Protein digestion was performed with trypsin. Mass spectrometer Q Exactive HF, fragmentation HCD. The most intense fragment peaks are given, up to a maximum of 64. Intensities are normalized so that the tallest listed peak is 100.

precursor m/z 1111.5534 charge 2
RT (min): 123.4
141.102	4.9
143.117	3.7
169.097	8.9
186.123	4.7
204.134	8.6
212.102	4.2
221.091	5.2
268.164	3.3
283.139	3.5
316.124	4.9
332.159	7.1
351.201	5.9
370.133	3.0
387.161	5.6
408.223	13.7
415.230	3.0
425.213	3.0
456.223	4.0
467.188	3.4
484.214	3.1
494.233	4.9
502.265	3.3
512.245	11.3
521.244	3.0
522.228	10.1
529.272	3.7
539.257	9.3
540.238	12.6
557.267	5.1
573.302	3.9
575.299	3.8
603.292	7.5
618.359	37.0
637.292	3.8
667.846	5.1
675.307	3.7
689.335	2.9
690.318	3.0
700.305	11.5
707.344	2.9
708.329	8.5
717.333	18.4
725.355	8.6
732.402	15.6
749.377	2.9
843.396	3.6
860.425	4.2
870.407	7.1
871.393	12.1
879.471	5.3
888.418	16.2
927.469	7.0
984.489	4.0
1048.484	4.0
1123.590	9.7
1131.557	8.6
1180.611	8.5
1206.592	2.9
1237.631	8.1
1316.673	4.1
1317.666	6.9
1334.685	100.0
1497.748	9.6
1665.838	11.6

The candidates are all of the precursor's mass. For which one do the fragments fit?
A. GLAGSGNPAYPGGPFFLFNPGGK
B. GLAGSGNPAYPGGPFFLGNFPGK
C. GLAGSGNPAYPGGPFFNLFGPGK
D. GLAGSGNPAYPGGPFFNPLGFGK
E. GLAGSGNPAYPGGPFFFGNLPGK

GLAGSGNPAYPGGPFFNPLGFGK, labeled D. Looking at matched b and y ions, we get 14 for A, 14 for B, 15 for C, 17 for D and 14 for E.

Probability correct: 99%
Fragment matches:
| m/z | ion |
|---|---|
| 1334.685 | y13 |
| 618.359 | y6 |
| 888.418 | b10 |
| 732.402 | y7 |
| 408.223 | y4 |
| 540.238 | b7-NH3 |
| 871.393 | b10-NH3 |
| 1665.838 | y16 |
| 1123.590 | y10 |
| 1497.748 | y14 |
| 539.257 | b7-H2O |
| 169.097 | internal-PA |
| 725.355 | b9 |
| 204.134 | y2 |
| 1180.611 | y11 |
| 708.329 | b9-NH3 |
| 1237.631 | y12 |
| 603.292 | internal-PFFNP |
| 870.407 | b10-H2O |
| 332.159 | internal-PAY |
| 1317.666 | y13-NH3 |
| 351.201 | y3 |
| 879.471 | y8 |
| 557.267 | b7 |
| 667.846 | y13++ |
| 141.102 | internal-PA-CO |
| 316.124 | internal-GSGN |
| 186.123 | y2-H2O |
| 212.102 | internal-NP |
| 860.425 | a10 |
| 456.223 | internal-PGGPF |
| 637.292 | b8-NH3 |
| 529.272 | a7 |
| 143.117 | a2 |
| 283.139 | internal-NPA |
| 268.164 | internal-PLG |
| 425.213 | b6-H2O |
| 415.230 | internal-PLGF |
| 707.344 | b9-H2O |
| 749.377 | y14++ |